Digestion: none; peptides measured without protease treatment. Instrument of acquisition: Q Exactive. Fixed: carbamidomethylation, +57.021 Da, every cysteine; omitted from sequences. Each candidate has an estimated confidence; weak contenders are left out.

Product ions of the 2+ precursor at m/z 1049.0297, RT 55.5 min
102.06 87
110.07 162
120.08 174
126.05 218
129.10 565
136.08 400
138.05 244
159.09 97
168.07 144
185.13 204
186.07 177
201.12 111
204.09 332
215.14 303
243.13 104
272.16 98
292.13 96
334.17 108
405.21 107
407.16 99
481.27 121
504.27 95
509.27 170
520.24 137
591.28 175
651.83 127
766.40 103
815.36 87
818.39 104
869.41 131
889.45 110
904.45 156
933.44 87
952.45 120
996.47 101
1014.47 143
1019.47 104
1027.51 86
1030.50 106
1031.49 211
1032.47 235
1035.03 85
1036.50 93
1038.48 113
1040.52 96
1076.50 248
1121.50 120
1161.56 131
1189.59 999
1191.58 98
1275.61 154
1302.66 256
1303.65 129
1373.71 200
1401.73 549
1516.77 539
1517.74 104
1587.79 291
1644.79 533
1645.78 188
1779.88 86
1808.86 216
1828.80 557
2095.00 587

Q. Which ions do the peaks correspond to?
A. 136.08 -> immonium Y; 201.12 -> b2; 272.16 -> y3-H2O; 292.13 -> internal AGY; 334.17 -> internal GYL; 405.21 -> internal AGYL; 407.16 -> internal DAGY; 651.83 -> b14++; 818.39 -> b8; 904.45 -> b19++; 1019.47 -> b11; 1040.52 -> precursor-NH3++; 1076.50 -> b12; 1189.59 -> b13; 1302.66 -> b14; 1401.73 -> b15; 1516.77 -> b16; 1587.79 -> b17; 1644.79 -> b18

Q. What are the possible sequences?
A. LSDRSASTSGGGILVDAGYLAS
Estimated probability: 99%

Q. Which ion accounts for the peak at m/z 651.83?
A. What appears at m/z 651.83 is b14++, namely the first 14 residues (LSDRSASTSGGGIL), charge 2+.

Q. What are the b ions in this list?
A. b2, b8, b11, b12, b13, b14, b15, b16, b17, b18 and b19.

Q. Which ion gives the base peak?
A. m/z 1189.59 is due to b13, that is, the first 13 residues (LSDRSASTSGGGI), charge 1+.

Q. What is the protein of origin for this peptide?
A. Carbonyl reductase [NADPH] 2 (Cbr2, P08074), residues 223 to 244.